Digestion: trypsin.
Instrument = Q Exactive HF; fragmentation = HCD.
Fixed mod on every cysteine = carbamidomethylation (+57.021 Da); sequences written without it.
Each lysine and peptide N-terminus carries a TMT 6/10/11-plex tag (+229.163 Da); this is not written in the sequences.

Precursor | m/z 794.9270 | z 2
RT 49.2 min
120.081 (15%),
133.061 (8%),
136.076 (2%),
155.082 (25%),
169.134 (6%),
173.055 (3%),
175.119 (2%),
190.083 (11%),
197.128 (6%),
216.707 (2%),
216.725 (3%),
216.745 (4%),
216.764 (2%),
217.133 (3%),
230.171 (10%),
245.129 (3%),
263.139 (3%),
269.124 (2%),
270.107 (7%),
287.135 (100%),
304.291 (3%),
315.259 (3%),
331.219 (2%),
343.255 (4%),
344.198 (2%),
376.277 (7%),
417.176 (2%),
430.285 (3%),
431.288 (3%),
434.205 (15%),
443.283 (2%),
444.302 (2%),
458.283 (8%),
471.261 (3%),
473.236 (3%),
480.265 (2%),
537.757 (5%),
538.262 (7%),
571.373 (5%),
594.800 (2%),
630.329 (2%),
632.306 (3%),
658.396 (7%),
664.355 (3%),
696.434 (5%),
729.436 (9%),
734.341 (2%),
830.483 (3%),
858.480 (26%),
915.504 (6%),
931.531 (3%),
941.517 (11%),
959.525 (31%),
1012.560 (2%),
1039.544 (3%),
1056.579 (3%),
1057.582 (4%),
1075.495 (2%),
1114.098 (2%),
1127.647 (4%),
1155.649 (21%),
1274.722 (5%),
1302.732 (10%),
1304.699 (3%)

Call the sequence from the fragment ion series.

Precursor (2+) at m/z 794.9270: neutral mass 1587.839 Da.

y series | from C-terminus | start H2O + H+ (19.018):
y1 133.061: +114.043 = N
y2 190.083: +57.022 = G
y3 287.135: +97.052 = P
y4 434.205: +147.070 = F
y6 630.329: +196.124 = a gap that may be P + V (this step gives no order)
What is left from the last y ion to MH+: 958.52 = a gap of unknown composition

b ladder (N-terminus first), start = proton (1.007):
b1 343.255: +342.248 = L/I with the terminal +229.16
b2 458.283: +115.028 = D
b4 658.396: +200.113 = a gap that may be L/I + S, or T + V (this step gives no order)
b5 729.436: +71.040 = A
b6 858.480: +129.044 = E
b7 959.525: +101.045 = T
b8 1056.579: +97.054 = P
b9 1155.649: +99.070 = V

Together the steps give LD{200.113}AETPVFPGN, with each open stretch written as its mass. L stands for leucine or isoleucine, which have the same mass.

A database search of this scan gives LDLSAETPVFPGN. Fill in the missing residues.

The gap of 200.113 is LS, calculated 200.116.
The whole peptide comes to 1587.835 Da, against 1587.839 measured.

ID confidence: 0.99
Marked peaks: 133.061: y1 | 190.083: y2 | 287.135: y3 | 434.205: y4 | 630.329: y6 | 343.255: b1 | 458.283: b2 | 658.396: b4 | 729.436: b5 | 858.480: b6 | 959.525: b7 | 1056.579: b8 | 1155.649: b9 | 173.055: y2-NH3 | 269.124: y3-H2O | 270.107: y3-NH3 | 417.176: y4-NH3 | 941.517: b7-H2O | 315.259: a1 | 430.285: a2 | 830.483: a6 | 931.531: a7 | 1127.647: a9 | 155.082: internal-PG | 169.134: internal-PV-CO | 197.128: internal-PV | 217.133: internal-FP-CO | 245.129: internal-FP | 344.198: internal-PVF | 120.081: Imm-F | 230.171: cleaved tag